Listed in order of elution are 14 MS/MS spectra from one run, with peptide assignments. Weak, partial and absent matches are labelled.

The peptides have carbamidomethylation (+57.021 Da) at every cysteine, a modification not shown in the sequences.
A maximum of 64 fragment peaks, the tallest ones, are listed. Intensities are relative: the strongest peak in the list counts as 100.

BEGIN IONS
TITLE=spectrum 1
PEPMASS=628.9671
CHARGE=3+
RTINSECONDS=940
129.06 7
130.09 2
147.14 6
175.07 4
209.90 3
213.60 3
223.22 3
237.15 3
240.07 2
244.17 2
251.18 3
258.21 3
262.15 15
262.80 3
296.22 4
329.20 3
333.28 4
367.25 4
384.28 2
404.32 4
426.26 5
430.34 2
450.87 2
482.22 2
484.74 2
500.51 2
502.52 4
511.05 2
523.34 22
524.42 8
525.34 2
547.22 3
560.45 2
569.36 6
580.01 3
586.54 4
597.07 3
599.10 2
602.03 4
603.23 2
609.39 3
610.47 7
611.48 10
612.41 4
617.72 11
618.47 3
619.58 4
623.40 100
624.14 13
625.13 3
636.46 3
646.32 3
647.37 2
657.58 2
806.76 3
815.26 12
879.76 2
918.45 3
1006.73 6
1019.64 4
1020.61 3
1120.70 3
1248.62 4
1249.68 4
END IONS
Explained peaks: 175.07 is y_1, 329.20 is y_3, 426.26 is y_4, 523.34 is y_5, 262.15 is y_5(2+), 636.46 is y_6, 258.21 is b_2, 646.32 is b_6, 918.45 is b_9, 1248.62 is b_12, 129.06 is a_1, 524.42 is y_5+i
Top hit: RTDSGEQGSSDQLPPPGR isolated at M+1 (confident)

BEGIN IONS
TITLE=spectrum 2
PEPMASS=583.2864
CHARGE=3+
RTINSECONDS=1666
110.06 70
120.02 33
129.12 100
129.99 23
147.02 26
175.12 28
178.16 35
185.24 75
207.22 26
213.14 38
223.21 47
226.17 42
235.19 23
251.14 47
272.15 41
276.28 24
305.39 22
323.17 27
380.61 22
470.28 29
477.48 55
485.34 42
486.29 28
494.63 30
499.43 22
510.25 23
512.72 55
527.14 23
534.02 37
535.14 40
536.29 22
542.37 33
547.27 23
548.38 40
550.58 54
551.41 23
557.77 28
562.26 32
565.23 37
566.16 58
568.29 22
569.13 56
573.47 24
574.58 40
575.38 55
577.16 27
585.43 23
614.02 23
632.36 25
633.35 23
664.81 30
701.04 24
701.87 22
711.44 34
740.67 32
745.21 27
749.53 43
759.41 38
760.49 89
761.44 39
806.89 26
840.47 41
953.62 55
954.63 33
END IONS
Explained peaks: 147.02 is y_1, 305.39 is y_3, 548.38 is y_5, 760.49 is y_7, 380.61 is y_7(2+), 749.53 is y_13(2+), 251.14 is b_2, 485.34 is b_4, 129.12 is y_1-H2O, 223.21 is a_2, 632.36 is b_5 or y_11(2+), 110.06 is imm. H, 120.02 is imm. F, 761.44 is y_7+i
Top hit: HLSFFNNKPN(deam)ENASK (tentative); HLSFFNNKPNEN(deam)ASK (doubtful); HLSFFNN(deam)KPNENASK (doubtful)
The site of the modification is ambiguous.

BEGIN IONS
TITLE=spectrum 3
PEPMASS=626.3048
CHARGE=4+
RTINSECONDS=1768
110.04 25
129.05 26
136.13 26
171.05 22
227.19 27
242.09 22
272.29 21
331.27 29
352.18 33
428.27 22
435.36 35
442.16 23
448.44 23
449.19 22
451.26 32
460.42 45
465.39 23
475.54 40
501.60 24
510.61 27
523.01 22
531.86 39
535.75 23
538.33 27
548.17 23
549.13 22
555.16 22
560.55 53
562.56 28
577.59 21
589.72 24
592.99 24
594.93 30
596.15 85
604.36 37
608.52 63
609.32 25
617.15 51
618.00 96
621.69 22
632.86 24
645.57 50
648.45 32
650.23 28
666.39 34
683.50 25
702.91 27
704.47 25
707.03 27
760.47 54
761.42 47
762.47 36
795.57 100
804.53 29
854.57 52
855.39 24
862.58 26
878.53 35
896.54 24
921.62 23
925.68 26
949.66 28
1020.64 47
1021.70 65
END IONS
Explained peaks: 331.27 is y_3, 617.15 is y_6, 704.47 is y_7, 862.58 is y_9, 949.66 is y_10, 475.54 is y_10(2+), 1020.64 is y_11, 596.15 is y_13(2+), 645.57 is y_14(2+), 702.91 is y_15(2+), 760.47 is y_16(2+), 854.57 is y_18(2+), 352.18 is b_3, 451.26 is b_4, 666.39 is b_7, 896.54 is b_9, 129.05 is y_1-H2O, 683.50 is b_14-H2O(2+), 560.55 is y_5 or y_12(2+), 110.04 is imm. H
Top hit: DVHVGSAETSN(deam)DVAVASTGSGTKPSK (fairly confident)

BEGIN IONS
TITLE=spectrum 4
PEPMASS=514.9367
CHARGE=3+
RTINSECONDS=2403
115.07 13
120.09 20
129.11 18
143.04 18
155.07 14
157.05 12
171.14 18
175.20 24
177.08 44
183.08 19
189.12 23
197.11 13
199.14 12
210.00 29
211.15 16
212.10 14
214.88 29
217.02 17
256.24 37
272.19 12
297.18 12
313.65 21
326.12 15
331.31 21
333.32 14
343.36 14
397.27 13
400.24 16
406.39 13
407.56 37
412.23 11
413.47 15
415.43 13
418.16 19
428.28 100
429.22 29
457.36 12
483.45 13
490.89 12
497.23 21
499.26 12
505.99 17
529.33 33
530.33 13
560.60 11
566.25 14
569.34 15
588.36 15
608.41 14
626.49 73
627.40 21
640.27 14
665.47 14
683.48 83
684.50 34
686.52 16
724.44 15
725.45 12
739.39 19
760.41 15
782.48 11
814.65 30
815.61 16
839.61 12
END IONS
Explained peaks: 175.20 is y_1, 428.28 is y_4, 529.33 is y_5, 626.49 is y_6, 683.48 is y_7, 782.48 is y_8, 839.61 is y_9, 217.02 is b_2, 418.16 is b_4, 760.41 is b_8, 608.41 is y_6-H2O, 665.47 is y_7-H2O, 199.14 is b_2-H2O, 400.24 is b_4-H2O, 189.12 is a_2, 331.31 is y_3 or b_3, 429.22 is y_4+i, 530.33 is y_5+i, 627.40 is y_6+i
Top hit: SENSIATGVGPTPVGR isolated at M+1 (confident)

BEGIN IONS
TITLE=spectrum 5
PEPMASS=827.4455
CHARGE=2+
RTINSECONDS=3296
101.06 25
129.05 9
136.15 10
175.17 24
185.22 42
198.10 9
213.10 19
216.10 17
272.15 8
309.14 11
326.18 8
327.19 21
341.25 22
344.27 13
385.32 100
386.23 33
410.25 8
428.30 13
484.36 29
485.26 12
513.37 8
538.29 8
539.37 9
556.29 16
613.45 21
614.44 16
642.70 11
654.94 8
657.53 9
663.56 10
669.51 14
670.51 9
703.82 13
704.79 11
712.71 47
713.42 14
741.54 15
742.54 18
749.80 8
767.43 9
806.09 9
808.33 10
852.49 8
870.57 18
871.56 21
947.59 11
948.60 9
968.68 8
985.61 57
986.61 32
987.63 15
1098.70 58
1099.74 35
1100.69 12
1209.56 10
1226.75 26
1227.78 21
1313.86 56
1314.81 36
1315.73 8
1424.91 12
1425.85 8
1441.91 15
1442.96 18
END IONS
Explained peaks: 175.17 is y_1, 385.32 is y_3, 484.36 is y_4, 613.45 is y_5, 741.54 is y_6, 870.57 is y_7, 985.61 is y_8, 1098.70 is y_9, 1226.75 is y_10, 1313.86 is y_11, 657.53 is y_11(2+), 1441.91 is y_12, 213.10 is b_2, 341.25 is b_3, 428.30 is b_4, 556.29 is b_5, 669.51 is b_6, 852.49 is y_7-H2O, 410.25 is b_4-H2O, 538.29 is b_5-H2O, 539.37 is b_5-NH3, 767.43 is b_7-NH3, 185.22 is a_2, 386.23 is y_3+i, 485.26 is y_4+i, 986.61 is y_8+i, 1099.74 is y_9+i, 1227.78 is y_10+i, 1314.81 is y_11+i
Top hit: LVQSQLN(deam)EQEVPLR (fairly confident); LVQSQLNEQ(deam)EVPLR (doubtful)
The site of the modification is ambiguous.

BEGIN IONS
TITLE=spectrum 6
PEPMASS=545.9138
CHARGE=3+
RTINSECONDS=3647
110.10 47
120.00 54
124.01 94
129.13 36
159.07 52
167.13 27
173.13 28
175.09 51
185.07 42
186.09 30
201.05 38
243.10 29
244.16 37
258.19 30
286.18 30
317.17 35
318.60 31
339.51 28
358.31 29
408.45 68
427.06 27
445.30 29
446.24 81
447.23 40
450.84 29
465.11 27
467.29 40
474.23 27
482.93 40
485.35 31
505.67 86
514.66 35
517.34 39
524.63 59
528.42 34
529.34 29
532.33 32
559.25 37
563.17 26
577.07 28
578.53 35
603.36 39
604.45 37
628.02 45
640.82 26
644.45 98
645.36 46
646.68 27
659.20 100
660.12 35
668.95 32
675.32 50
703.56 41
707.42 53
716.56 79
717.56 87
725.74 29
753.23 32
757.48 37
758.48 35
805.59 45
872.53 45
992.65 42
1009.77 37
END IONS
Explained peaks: 175.09 is y_1, 317.17 is y_3, 446.24 is y_4, 644.45 is y_6, 757.48 is y_7, 872.53 is y_8, 505.67 is y_9(2+), 659.20 is y_11(2+), 716.56 is y_12(2+), 110.10 is imm. H, 120.00 is imm. F, 645.36 is y_6+i
Top hit: GM(ox)N(deam)CFHDLVVEAAR (fairly confident)

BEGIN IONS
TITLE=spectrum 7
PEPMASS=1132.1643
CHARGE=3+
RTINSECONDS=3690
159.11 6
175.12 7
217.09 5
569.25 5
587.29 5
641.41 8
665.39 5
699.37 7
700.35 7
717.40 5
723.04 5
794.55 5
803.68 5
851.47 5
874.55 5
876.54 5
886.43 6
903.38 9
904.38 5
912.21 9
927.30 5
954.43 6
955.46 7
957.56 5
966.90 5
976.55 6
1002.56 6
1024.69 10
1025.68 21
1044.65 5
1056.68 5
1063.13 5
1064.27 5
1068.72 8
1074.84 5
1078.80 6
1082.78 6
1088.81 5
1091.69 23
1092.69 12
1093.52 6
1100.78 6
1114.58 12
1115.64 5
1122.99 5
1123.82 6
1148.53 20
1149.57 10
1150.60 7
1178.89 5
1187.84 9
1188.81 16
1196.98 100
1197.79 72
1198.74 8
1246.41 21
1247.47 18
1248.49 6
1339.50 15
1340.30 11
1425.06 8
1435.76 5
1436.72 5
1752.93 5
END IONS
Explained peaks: 175.12 is y_1, 665.39 is y_5, 954.43 is y_7, 1247.47 is y_10, 876.54 is y_15(2+), 912.21 is y_16(2+), 1063.13 is y_19(2+), 1091.69 is y_20(2+), 1196.98 is y_22(2+), 1246.41 is y_23(2+), 217.09 is b_2, 717.40 is b_7, 903.38 is b_8, 1002.56 is b_9, 966.90 is y_17-H2O(2+), 587.29 is b_6-NH3, 699.37 is b_7-H2O, 886.43 is b_8-NH3, 1114.58 is b_22-H2O(2+), 1187.84 is y_22-H2O(2+) or y_22-NH3(2+), 1339.50 is y_24(2+) or b_13-NH3, 159.11 is imm. W, 904.38 is b_8+i, 1248.49 is y_10+i
Top hit: SENSEGIWVPLGSSQASTQSTVGHCEENSCR isolated at M+1 (fairly confident); SENSEGIWVPLGSSQASTQ(deam)STVGHCEENSCR (doubtful)
The extra dalton could be deamidation or an isotope peak.

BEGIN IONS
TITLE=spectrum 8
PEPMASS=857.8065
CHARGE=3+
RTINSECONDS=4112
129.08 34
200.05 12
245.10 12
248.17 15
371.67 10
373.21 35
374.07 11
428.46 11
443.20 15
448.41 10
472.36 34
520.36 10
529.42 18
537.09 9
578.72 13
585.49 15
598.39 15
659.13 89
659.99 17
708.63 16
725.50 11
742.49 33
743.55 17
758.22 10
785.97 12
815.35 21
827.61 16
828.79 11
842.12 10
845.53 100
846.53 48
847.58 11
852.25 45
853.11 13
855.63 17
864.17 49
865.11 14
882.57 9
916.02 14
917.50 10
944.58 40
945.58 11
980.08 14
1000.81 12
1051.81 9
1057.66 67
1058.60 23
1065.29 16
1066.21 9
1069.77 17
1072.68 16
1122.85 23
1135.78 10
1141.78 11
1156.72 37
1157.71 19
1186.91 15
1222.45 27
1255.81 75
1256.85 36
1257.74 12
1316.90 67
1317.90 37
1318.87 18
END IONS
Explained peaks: no ion series assigned
Top hit: no peptide assigned

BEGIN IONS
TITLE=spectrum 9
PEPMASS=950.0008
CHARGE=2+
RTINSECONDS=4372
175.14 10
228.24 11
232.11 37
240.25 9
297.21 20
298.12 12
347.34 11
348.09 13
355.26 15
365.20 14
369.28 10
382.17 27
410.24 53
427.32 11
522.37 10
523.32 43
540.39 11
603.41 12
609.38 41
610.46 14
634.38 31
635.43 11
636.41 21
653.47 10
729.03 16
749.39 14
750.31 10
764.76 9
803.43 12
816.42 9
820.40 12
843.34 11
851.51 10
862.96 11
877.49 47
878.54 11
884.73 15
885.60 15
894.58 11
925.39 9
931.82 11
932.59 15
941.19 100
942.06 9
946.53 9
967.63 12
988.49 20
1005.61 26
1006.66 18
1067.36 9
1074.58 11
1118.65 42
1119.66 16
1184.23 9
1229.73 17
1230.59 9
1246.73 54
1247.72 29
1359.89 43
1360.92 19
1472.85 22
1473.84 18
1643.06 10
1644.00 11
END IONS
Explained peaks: 175.14 is y_1, 232.11 is y_2, 347.34 is y_3, 634.38 is y_6, 749.39 is y_7, 820.40 is y_8, 877.49 is y_9, 1005.61 is y_10, 1118.65 is y_11, 1246.73 is y_12, 1359.89 is y_13, 1472.85 is y_14, 1643.06 is y_16, 427.32 is b_4, 540.39 is b_5, 653.47 is b_6, 894.58 is b_8, 803.43 is y_8-NH3, 988.49 is y_10-NH3, 240.25 is b_2-NH3, 297.21 is b_3-NH3, 410.24 is b_4-NH3, 522.37 is b_5-H2O, 523.32 is b_5-NH3, 636.41 is b_6-NH3, 941.19 is p-H2O(2+), 878.54 is y_9+i, 1006.66 is y_10+i, 1119.66 is y_11+i, 1360.92 is y_13+i, 1473.84 is y_14+i, 1644.00 is y_16+i
Top hit: QQGLLLQLQGADSTVN(deam)GR (confident)

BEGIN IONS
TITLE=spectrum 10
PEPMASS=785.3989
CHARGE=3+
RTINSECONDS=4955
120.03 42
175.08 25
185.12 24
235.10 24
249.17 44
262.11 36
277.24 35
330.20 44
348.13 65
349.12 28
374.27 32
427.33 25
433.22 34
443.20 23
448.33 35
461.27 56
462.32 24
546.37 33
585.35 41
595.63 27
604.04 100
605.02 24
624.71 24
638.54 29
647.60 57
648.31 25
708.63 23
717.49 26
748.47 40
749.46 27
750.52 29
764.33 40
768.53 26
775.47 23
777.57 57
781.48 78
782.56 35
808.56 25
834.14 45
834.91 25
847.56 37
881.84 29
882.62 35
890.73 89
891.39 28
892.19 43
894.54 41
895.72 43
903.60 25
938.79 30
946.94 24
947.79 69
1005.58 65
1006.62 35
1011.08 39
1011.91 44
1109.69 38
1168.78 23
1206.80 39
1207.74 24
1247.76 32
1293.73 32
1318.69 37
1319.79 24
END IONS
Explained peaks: 175.08 is y_1, 262.11 is y_2, 448.33 is y_3, 585.35 is y_4, 748.47 is y_5, 1005.58 is y_8, 1247.76 is y_10, 624.71 is y_10(2+), 1318.69 is y_11, 834.14 is y_14(2+), 890.73 is y_15(2+), 946.94 is y_16(2+), 348.13 is b_3, 461.27 is b_4, 330.20 is b_3-H2O, 443.20 is b_4-H2O, 120.03 is imm. F, 462.32 is b_4+i, 1006.62 is y_8+i, 1319.79 is y_11+i
Top hit: ISM(ox)LILNSFANQGSIYHWSR isolated at M+1 (confident)

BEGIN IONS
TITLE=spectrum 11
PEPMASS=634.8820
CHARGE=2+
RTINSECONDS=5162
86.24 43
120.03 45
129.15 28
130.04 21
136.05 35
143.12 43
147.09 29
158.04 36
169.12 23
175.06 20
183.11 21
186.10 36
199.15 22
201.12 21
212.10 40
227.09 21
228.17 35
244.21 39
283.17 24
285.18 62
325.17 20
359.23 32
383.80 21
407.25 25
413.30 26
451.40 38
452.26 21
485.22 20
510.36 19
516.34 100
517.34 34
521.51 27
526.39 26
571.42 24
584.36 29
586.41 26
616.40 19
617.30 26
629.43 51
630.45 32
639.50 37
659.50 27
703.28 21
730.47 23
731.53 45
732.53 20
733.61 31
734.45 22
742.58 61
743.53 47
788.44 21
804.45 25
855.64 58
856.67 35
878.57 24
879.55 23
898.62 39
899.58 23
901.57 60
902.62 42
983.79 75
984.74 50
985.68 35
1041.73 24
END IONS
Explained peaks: 175.06 is y_1, 516.34 is y_4, 629.43 is y_5, 742.58 is y_6, 855.64 is y_7, 983.79 is y_8, 186.10 is b_2, 285.18 is b_3, 413.30 is b_4, 526.39 is b_5, 639.50 is b_6, 169.12 is b_2-NH3, 158.04 is a_2, 86.24 is imm. L/I, 120.03 is imm. F, 517.34 is y_4+i, 856.67 is y_7+i, 984.74 is y_8+i
Top hit: NAVQLLIPFPR isolated at M+1 (confident)

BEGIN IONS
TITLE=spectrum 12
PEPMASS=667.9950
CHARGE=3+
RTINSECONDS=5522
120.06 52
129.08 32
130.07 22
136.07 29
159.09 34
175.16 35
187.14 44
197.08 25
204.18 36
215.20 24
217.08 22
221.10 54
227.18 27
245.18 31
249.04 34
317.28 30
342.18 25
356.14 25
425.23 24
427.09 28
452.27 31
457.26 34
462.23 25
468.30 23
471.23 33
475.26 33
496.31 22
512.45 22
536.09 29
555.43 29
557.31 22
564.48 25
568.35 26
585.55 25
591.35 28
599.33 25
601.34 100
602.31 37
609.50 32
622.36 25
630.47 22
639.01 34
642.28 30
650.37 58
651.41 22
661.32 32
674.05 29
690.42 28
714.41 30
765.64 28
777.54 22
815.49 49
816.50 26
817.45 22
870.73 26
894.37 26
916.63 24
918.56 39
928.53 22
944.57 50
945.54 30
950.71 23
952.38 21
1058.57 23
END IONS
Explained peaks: 204.18 is y_2, 317.28 is y_3, 159.09 is y_3(2+), 601.34 is y_6, 714.41 is y_7, 815.49 is y_8, 944.57 is y_9, 129.08 is y_1-H2O, 356.14 is b_3-NH3, 777.54 is b_14-H2O(2+), 187.14 is y_2-NH3 or b_3(2+), 602.31 is y_6+i, 816.50 is y_8+i, 945.54 is y_9+i
Top hit: QEDTPEEDLETLGNIIGK isolated at M+1 (fairly confident)

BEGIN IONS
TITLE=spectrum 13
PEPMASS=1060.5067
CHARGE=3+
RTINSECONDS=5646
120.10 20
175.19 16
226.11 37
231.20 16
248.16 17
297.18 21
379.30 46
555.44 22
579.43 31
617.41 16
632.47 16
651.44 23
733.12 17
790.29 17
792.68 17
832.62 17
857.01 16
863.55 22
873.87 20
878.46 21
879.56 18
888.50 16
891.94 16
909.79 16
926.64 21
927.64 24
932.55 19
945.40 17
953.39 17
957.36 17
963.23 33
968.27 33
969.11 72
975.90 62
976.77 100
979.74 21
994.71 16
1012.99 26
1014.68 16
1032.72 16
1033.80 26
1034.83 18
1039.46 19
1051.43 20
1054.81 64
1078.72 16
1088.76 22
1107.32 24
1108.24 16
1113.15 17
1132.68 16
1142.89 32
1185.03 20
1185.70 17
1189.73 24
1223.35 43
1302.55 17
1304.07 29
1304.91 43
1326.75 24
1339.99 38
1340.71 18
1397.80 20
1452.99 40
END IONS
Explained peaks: 175.19 is y_1, 617.41 is y_5, 1088.76 is y_10, 1189.73 is y_11, 1326.75 is y_12, 1397.80 is y_13, 792.68 is y_15(2+), 975.90 is y_19(2+), 651.44 is y_19(3+), 1033.80 is y_20(2+), 1107.32 is y_21(2+), 1142.89 is y_22(2+), 1304.07 is y_24(2+), 1339.99 is y_25(2+), 1014.68 is y_9-NH3, 555.44 is b_5-NH3, 878.46 is b_7-NH3, 248.16 is a_2, 120.10 is imm. F
Top hit: QFPQAYCAFDPAAQSVAHTGSEVVEEALR isolated at M+1 (fairly confident)

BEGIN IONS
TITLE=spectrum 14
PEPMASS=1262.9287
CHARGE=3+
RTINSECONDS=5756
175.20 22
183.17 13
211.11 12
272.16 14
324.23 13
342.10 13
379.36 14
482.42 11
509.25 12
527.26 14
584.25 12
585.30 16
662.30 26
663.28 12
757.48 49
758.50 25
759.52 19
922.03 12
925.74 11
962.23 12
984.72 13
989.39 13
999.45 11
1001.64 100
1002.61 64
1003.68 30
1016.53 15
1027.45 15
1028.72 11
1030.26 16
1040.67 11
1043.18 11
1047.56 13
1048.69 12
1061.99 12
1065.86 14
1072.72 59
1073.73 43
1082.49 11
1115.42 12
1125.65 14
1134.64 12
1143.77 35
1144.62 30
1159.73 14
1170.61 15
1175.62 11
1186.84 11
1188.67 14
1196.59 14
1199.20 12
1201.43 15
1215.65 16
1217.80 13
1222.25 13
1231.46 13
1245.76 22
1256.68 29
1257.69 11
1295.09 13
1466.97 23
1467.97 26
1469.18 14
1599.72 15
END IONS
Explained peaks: 175.20 is y_1, 757.48 is y_7, 379.36 is y_7(2+), 1001.64 is y_9, 1072.72 is y_10, 1143.77 is y_11, 1466.97 is y_14, 1186.84 is y_23(2+), 527.26 is b_6, 1016.53 is b_11, 1188.67 is b_13, 1125.65 is y_11-H2O, 1170.61 is b_13-H2O, 758.50 is y_7+i, 1002.61 is y_9+i, 1073.73 is y_10+i, 1144.62 is y_11+i
Top hit: AGGPDEPTGFSGDPQAATDPEFSSPILAAPFPPTSAER isolated at M+2 (fairly confident)

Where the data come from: The analysed material came from Toxoplasma gondii. The digest was prepared with trypsin. The instrument used was Orbitrap Eclipse. MS2 resolution: low (0.5 m/z tolerance).